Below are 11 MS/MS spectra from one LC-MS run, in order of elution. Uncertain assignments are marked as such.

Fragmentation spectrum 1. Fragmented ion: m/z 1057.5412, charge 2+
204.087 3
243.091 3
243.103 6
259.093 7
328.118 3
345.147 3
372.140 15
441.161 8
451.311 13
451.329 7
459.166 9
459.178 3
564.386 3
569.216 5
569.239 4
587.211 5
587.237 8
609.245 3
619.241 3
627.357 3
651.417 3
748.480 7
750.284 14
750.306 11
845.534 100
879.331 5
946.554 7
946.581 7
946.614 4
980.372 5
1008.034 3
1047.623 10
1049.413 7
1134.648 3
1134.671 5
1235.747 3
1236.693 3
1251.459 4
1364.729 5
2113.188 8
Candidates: {"(+42.01)-AEESQYETSTTPPSLK(+304.21)": "near certain"}
Bond coverage: 13 of 15
Labelled peaks:
204.087 3 unknown
243.091 3 b2
243.103 6 unknown
259.093 7 int EE
328.118 3 unknown
345.147 3 unknown
372.140 15 b3
441.161 8 b4-H2O
451.311 13 y1
451.329 7 unknown
459.166 9 unknown
459.178 3 b4
564.386 3 unknown
569.216 5 b5-H2O
569.239 4 unknown
587.211 5 unknown
587.237 8 b5
609.245 3 unknown
619.241 3 unknown
627.357 3 unknown
651.417 3 y3
748.480 7 y4
750.284 14 b6
750.306 11 unknown
845.534 100 y5
879.331 5 b7
946.554 7 unknown
946.581 7 y6
946.614 4 unknown
980.372 5 b8
1008.034 3 unknown
1047.623 10 y7
1049.413 7 b9-H2O
1134.648 3 unknown
1134.671 5 y8
1235.747 3 unknown
1236.693 3 unknown
1251.459 4 unknown
1364.729 5 y10
2113.188 8 unknown

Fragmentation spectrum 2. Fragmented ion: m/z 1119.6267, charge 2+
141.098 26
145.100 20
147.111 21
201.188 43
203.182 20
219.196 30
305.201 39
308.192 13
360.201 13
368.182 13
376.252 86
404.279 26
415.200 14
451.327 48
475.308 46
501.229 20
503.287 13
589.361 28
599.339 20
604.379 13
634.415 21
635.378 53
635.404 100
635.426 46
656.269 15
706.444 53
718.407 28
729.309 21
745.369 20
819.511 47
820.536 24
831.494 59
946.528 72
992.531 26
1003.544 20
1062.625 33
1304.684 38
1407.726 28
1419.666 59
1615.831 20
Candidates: {"(+304.21)-AVNELDTEQDLAPSK(+304.21)": "near certain"}
Bond coverage: 11 of 14
Labelled peaks:
141.098 26 unknown
145.100 20 unknown
147.111 21 unknown
201.188 43 unknown
203.182 20 unknown
219.196 30 unknown
305.201 39 unknown
308.192 13 unknown
360.201 13 unknown
368.182 13 unknown
376.252 86 b1
404.279 26 unknown
415.200 14 unknown
451.327 48 y1
475.308 46 unknown
501.229 20 unknown
503.287 13 unknown
589.361 28 b3
599.339 20 unknown
604.379 13 unknown
634.415 21 unknown
635.378 53 unknown
635.404 100 y3
635.426 46 unknown
656.269 15 unknown
706.444 53 y4
718.407 28 b4
729.309 21 unknown
745.369 20 unknown
819.511 47 y5
820.536 24 unknown
831.494 59 b5
946.528 72 b6
992.531 26 unknown
1003.544 20 unknown
1062.625 33 y7
1304.684 38 b9
1407.726 28 y10
1419.666 59 b10
1615.831 20 unknown

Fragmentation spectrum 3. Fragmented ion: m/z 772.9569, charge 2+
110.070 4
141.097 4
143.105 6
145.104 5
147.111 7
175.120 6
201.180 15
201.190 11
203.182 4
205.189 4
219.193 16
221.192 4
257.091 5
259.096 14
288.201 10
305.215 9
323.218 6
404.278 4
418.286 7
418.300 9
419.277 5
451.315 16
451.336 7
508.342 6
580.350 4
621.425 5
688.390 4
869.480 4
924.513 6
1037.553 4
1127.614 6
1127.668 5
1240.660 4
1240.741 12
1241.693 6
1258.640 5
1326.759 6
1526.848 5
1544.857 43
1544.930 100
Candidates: {"(+304.21)-LGGSSAFIGK(+304.21)": "very likely"}
Bond coverage: 4 of 9
Labelled peaks:
110.070 4 unknown
141.097 4 unknown
143.105 6 unknown
145.104 5 unknown
147.111 7 unknown
175.120 6 unknown
201.180 15 unknown
201.190 11 unknown
203.182 4 unknown
205.189 4 unknown
219.193 16 unknown
221.192 4 unknown
257.091 5 unknown
259.096 14 unknown
288.201 10 unknown
305.215 9 tag ion
323.218 6 unknown
404.278 4 unknown
418.286 7 unknown
418.300 9 b1
419.277 5 unknown
451.315 16 y1
451.336 7 unknown
508.342 6 y2
580.350 4 unknown
621.425 5 y3
688.390 4 b5-H2O
869.480 4 unknown
924.513 6 b7
1037.553 4 unknown
1127.614 6 unknown
1127.668 5 unknown
1240.660 4 unknown
1240.741 12 unknown
1241.693 6 unknown
1258.640 5 unknown
1326.759 6 unknown
1526.848 5 unknown
1544.857 43 unknown
1544.930 100 precursor

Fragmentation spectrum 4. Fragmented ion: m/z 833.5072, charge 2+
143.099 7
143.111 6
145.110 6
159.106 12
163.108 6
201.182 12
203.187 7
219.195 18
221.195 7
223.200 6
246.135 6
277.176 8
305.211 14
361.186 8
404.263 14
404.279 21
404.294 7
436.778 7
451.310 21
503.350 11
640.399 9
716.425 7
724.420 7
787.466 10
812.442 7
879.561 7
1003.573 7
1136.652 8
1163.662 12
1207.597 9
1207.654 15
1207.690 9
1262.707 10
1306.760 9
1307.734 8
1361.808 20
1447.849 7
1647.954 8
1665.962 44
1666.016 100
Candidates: {"(+304.21)-VVHFSELVK(+304.21)": "near certain"}
Bond coverage: 5 of 8
Labelled peaks:
143.099 7 unknown
143.111 6 unknown
145.110 6 unknown
159.106 12 unknown
163.108 6 unknown
201.182 12 unknown
203.187 7 unknown
219.195 18 unknown
221.195 7 unknown
223.200 6 unknown
246.135 6 unknown
277.176 8 unknown
305.211 14 tag ion
361.186 8 unknown
404.263 14 unknown
404.279 21 b1
404.294 7 unknown
436.778 7 unknown
451.310 21 y1
503.350 11 b2
640.399 9 b3
716.425 7 unknown
724.420 7 unknown
787.466 10 b4
812.442 7 unknown
879.561 7 y5
1003.573 7 unknown
1136.652 8 unknown
1163.662 12 y7
1207.597 9 unknown
1207.654 15 unknown
1207.690 9 unknown
1262.707 10 y8
1306.760 9 unknown
1307.734 8 unknown
1361.808 20 unknown
1447.849 7 unknown
1647.954 8 unknown
1665.962 44 unknown
1666.016 100 unknown

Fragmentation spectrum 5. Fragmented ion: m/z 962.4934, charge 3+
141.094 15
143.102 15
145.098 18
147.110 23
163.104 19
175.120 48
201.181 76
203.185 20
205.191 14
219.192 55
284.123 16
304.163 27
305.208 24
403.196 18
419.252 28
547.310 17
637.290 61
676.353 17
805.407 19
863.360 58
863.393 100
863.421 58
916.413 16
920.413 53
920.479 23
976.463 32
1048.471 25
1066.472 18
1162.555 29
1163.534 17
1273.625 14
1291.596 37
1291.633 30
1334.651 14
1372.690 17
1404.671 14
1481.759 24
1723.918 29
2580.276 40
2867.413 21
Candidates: {"(+304.21)-NQEEDEK(+304.21)LEWLPEGFEER": "near certain"}
Bond coverage: 13 of 17
Labelled peaks:
141.094 15 unknown
143.102 15 unknown
145.098 18 unknown
147.110 23 unknown
163.104 19 unknown
175.120 48 y1
201.181 76 unknown
203.185 20 unknown
205.191 14 unknown
219.192 55 unknown
284.123 16 int PEG
304.163 27 y2
305.208 24 tag ion
403.196 18 unknown
419.252 28 b1
547.310 17 b2
637.290 61 y5
676.353 17 b3
805.407 19 b4
863.360 58 unknown
863.393 100 y7
863.421 58 unknown
916.413 16 unknown
920.413 53 b5
920.479 23 unknown
976.463 32 y8
1048.471 25 unknown
1066.472 18 unknown
1162.555 29 y9
1163.534 17 unknown
1273.625 14 unknown
1291.596 37 y10
1291.633 30 b16 2+
1334.651 14 unknown
1372.690 17 unknown
1404.671 14 y11
1481.759 24 b7
1723.918 29 b9
2580.276 40 unknown
2867.413 21 unknown

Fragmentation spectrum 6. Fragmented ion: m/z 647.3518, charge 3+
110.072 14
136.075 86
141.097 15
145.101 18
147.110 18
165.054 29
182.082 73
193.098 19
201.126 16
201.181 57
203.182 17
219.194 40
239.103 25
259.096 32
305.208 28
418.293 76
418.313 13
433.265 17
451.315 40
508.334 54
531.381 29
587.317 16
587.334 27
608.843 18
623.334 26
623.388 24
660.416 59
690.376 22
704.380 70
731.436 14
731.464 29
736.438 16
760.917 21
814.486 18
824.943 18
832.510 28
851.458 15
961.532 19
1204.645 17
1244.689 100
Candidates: {"(+304.21)-IIEATEQDIDGK(+304.21)": "near certain"}
Bond coverage: 10 of 11
Labelled peaks:
110.072 14 unknown
136.075 86 unknown
141.097 15 unknown
145.101 18 unknown
147.110 18 unknown
165.054 29 unknown
182.082 73 unknown
193.098 19 unknown
201.126 16 unknown
201.181 57 unknown
203.182 17 unknown
219.194 40 unknown
239.103 25 unknown
259.096 32 unknown
305.208 28 tag ion
418.293 76 b1
418.313 13 unknown
433.265 17 unknown
451.315 40 y1
508.334 54 y2
531.381 29 b2
587.317 16 unknown
587.334 27 unknown
608.843 18 unknown
623.334 26 unknown
623.388 24 unknown
660.416 59 b3
690.376 22 unknown
704.380 70 unknown
731.436 14 unknown
731.464 29 b4
736.438 16 y4
760.917 21 unknown
814.486 18 b5-H2O
824.943 18 unknown
832.510 28 b5
851.458 15 y5
961.532 19 b6
1204.645 17 b8
1244.689 100 unknown

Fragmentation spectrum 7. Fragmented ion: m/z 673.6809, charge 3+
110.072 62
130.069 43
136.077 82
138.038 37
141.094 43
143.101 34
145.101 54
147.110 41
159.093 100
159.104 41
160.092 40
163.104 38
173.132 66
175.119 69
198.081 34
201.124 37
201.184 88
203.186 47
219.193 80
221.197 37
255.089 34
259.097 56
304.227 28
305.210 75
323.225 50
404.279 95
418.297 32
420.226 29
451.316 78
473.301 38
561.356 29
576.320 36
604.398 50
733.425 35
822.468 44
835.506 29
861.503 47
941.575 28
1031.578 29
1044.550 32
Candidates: {"(+304.21)-VSVSQNEYNNEK(+304.21)": "toss-up", "(+304.21)-LPIC(+57.02)GPSTFRHEGSR via the M+1 peak": "long shot"}
Labelled peaks, assuming the first:
110.072 62 unknown
130.069 43 unknown
136.077 82 immonium Y
138.038 37 unknown
141.094 43 unknown
143.101 34 unknown
145.101 54 unknown
147.110 41 unknown
159.093 100 unknown
159.104 41 unknown
160.092 40 unknown
163.104 38 unknown
173.132 66 unknown
175.119 69 unknown
198.081 34 unknown
201.124 37 unknown
201.184 88 unknown
203.186 47 unknown
219.193 80 unknown
221.197 37 unknown
255.089 34 unknown
259.097 56 unknown
304.227 28 unknown
305.210 75 tag ion
323.225 50 unknown
404.279 95 b1
418.297 32 unknown
420.226 29 unknown
451.316 78 y1
473.301 38 b2-H2O
561.356 29 unknown
576.320 36 unknown
604.398 50 unknown
733.425 35 unknown
822.468 44 unknown
835.506 29 unknown
861.503 47 unknown
941.575 28 unknown
1031.578 29 unknown
1044.550 32 unknown

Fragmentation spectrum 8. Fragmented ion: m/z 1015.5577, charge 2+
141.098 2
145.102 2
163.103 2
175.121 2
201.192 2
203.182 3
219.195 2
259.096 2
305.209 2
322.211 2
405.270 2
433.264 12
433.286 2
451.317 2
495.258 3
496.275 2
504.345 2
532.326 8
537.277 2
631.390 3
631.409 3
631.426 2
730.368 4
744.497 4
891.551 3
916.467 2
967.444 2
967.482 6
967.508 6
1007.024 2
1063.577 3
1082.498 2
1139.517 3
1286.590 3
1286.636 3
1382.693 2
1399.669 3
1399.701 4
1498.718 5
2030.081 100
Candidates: {"(+304.21)-QVVLFGDSITEQSFR": "near certain"}
Bond coverage: 8 of 14
Labelled peaks:
141.098 2 unknown
145.102 2 unknown
163.103 2 unknown
175.121 2 y1
201.192 2 unknown
203.182 3 unknown
219.195 2 unknown
259.096 2 unknown
305.209 2 tag ion
322.211 2 unknown
405.270 2 a1
433.264 12 b1
433.286 2 unknown
451.317 2 unknown
495.258 3 unknown
496.275 2 unknown
504.345 2 a2
532.326 8 unknown
537.277 2 y4
631.390 3 unknown
631.409 3 b3
631.426 2 unknown
730.368 4 unknown
744.497 4 b4
891.551 3 b5
916.467 2 unknown
967.444 2 unknown
967.482 6 y8
967.508 6 unknown
1007.024 2 precursor-NH3 2+
1063.577 3 unknown
1082.498 2 y9
1139.517 3 y10
1286.590 3 y11
1286.636 3 unknown
1382.693 2 unknown
1399.669 3 unknown
1399.701 4 y12
1498.718 5 unknown
2030.081 100 precursor

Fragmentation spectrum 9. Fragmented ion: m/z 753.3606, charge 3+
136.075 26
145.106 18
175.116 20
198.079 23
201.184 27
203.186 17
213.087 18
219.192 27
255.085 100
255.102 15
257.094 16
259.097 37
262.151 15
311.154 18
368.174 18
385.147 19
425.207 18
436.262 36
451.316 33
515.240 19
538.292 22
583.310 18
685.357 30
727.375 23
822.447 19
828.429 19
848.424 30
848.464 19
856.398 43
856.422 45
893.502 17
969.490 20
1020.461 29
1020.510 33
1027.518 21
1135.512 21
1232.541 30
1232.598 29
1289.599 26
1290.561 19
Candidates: {"(+304.21)-MFSGELGPDGDYFIYSR": "near certain"}
Bond coverage: 13 of 16
Labelled peaks:
136.075 26 immonium Y
145.106 18 unknown
175.116 20 y1
198.079 23 unknown
201.184 27 unknown
203.186 17 unknown
213.087 18 unknown
219.192 27 unknown
255.085 100 unknown
255.102 15 unknown
257.094 16 unknown
259.097 37 unknown
262.151 15 y2
311.154 18 unknown
368.174 18 unknown
385.147 19 unknown
425.207 18 y3
436.262 36 unknown
451.316 33 unknown
515.240 19 unknown
538.292 22 y4
583.310 18 b2
685.357 30 y5
727.375 23 b4
822.447 19 unknown
828.429 19 unknown
848.424 30 y6
848.464 19 unknown
856.398 43 unknown
856.422 45 b5
893.502 17 unknown
969.490 20 b6
1020.461 29 y8
1020.510 33 unknown
1027.518 21 unknown
1135.512 21 y9
1232.541 30 y10
1232.598 29 unknown
1289.599 26 y11
1290.561 19 unknown

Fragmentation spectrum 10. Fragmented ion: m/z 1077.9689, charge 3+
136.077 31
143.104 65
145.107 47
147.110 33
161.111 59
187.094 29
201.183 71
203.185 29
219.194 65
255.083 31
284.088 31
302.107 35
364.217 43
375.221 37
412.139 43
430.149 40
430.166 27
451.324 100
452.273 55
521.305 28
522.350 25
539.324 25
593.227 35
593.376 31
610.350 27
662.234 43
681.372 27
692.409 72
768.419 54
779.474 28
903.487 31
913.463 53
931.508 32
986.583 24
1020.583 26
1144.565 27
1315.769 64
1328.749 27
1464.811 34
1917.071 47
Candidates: {"(+304.21)-FSAASYPDLEVK(+304.21)PVVNALEAAK(+304.21)": "very likely"}
Bond coverage: 8 of 21
Labelled peaks:
136.077 31 immonium Y
143.104 65 unknown
145.107 47 unknown
147.110 33 unknown
161.111 59 unknown
187.094 29 unknown
201.183 71 unknown
203.185 29 unknown
219.194 65 unknown
255.083 31 unknown
284.088 31 unknown
302.107 35 unknown
364.217 43 unknown
375.221 37 unknown
412.139 43 unknown
430.149 40 unknown
430.166 27 unknown
451.324 100 y1
452.273 55 b1
521.305 28 b2-H2O
522.350 25 y2
539.324 25 unknown
593.227 35 unknown
593.376 31 unknown
610.350 27 b3
662.234 43 unknown
681.372 27 b4
692.409 72 unknown
768.419 54 b5
779.474 28 unknown
903.487 31 unknown
913.463 53 b6-H2O
931.508 32 unknown
986.583 24 int PDLEVK(+304.21)
1020.583 26 y7
1144.565 27 unknown
1315.769 64 y10
1328.749 27 unknown
1464.811 34 unknown
1917.071 47 b12

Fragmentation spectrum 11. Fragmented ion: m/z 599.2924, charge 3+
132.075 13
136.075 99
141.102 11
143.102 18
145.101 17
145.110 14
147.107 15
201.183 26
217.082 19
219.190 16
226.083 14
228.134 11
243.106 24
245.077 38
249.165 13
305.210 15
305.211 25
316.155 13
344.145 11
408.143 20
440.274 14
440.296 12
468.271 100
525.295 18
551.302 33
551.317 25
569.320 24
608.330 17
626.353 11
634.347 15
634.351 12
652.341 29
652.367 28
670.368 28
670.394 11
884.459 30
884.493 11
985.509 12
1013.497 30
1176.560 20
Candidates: {"(+304.21)-YTTVDEYLNQFV": "near certain"}
Bond coverage: 6 of 11
Labelled peaks:
132.075 13 unknown
136.075 99 immonium Y
141.102 11 unknown
143.102 18 unknown
145.101 17 unknown
145.110 14 unknown
147.107 15 unknown
201.183 26 unknown
217.082 19 unknown
219.190 16 unknown
226.083 14 unknown
228.134 11 int LN
243.106 24 int NQ
245.077 38 unknown
249.165 13 unknown
305.210 15 tag ion
305.211 25 unknown
316.155 13 unknown
344.145 11 unknown
408.143 20 unknown
440.274 14 a1
440.296 12 unknown
468.271 100 b1
525.295 18 unknown
551.302 33 b2-H2O
551.317 25 unknown
569.320 24 b2
608.330 17 unknown
626.353 11 unknown
634.347 15 unknown
634.351 12 unknown
652.341 29 unknown
652.367 28 unknown
670.368 28 b3
670.394 11 unknown
884.459 30 b5
884.493 11 unknown
985.509 12 a6
1013.497 30 b6
1176.560 20 b7

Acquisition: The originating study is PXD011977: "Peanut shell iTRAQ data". The sample derives from Arachis hypogaea. Conditions of this sample: run type: fraction series; material: shell; extract: high-pH reversed-phase peptide fraction; itraq channels: mixed treatment conditions. Protease: trypsin. Instrument of acquisition: TripleTOF 5600.